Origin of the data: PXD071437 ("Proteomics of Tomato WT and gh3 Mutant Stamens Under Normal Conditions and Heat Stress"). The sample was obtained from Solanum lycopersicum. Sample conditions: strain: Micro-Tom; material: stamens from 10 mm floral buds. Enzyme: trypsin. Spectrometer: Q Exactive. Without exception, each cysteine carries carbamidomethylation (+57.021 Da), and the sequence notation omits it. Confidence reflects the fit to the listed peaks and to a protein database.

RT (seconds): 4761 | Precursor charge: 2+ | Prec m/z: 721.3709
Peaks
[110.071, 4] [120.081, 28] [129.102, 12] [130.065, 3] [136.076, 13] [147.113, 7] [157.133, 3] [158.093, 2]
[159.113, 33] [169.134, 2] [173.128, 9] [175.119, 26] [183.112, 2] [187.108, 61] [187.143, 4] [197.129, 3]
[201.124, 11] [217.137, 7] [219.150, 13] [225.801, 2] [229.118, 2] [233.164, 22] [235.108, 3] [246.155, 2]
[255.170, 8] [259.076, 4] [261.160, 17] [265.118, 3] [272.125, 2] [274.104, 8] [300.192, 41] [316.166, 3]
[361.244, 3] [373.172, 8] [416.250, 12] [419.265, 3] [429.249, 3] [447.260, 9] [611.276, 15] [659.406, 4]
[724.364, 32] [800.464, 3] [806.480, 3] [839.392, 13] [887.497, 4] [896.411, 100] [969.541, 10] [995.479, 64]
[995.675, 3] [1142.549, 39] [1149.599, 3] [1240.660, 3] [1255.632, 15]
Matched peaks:
ion	m/z
y8	896.411
y9	995.479
b2	187.108
b3	300.192
y10	1142.549
a2	159.113
y6	724.364
Imm-F	120.081
y1	175.119
LF-CO internal	233.164
LF internal	261.160
y5	611.276
y11	1255.632
Imm-Y	136.076
y7	839.392
LS internal	201.124
b4	447.260
LS-CO internal	173.128
GDLS internal	373.172
a4	419.265
b4-H2O	429.249
YA internal	235.108
VGD internal	272.125
DL internal	229.118
LS-H2O internal	183.112
y1-NH3	158.093
Plausible peptides: {"SVLFVGDLSYADR": "99%"}
Calculated monoisotopic mass: 1440.7249 Da
Intensity explained: 81%
Cleavages seen: 8 of 12
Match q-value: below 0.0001